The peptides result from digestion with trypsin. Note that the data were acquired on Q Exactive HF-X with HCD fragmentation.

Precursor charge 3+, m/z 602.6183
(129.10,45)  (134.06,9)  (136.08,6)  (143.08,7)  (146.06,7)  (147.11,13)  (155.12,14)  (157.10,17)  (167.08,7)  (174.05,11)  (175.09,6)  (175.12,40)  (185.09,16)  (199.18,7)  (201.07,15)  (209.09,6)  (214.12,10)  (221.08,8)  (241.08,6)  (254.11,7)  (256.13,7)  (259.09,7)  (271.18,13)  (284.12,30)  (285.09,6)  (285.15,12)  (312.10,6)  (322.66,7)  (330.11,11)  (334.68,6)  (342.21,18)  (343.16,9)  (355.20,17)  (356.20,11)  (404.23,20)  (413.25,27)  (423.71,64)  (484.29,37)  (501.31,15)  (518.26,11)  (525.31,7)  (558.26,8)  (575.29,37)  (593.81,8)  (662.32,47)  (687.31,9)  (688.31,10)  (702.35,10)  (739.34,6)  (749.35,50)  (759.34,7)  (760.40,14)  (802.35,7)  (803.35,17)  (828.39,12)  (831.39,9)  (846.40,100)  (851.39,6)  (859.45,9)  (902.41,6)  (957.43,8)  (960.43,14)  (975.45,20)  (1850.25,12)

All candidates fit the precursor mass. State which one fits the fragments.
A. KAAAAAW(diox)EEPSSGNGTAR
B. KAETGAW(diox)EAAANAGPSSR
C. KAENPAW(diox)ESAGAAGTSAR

Choice A, KAAAAAW(diox)EEPSSGNGTAR. Matched b and y fragment ions: 16 for A, 2 for B and 2 for C.

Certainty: 90%
Peak assignments: AA internal = 143.08, PS-CO internal = 157.10, PS-H2O internal = 167.08, y1 = 175.12, PS internal = 185.09, AAA internal = 214.12, EE-H2O internal = 241.08, EE internal = 259.09, b3 = 271.18, AAAA internal = 285.15, y7-H2O++ = 322.66, b4 = 342.21, y4 = 404.23, b5 = 413.25, y9++ = 423.71, b6 = 484.29, y5 = 518.26, y6-NH3 = 558.26, y6 = 575.29, y7 = 662.32, b7 = 702.35, y8 = 749.35, y15-H2O++ = 759.34, y9-H2O = 828.39, b8 = 831.39, y9 = 846.40, y10-H2O = 957.43, b9 = 960.43, y10 = 975.45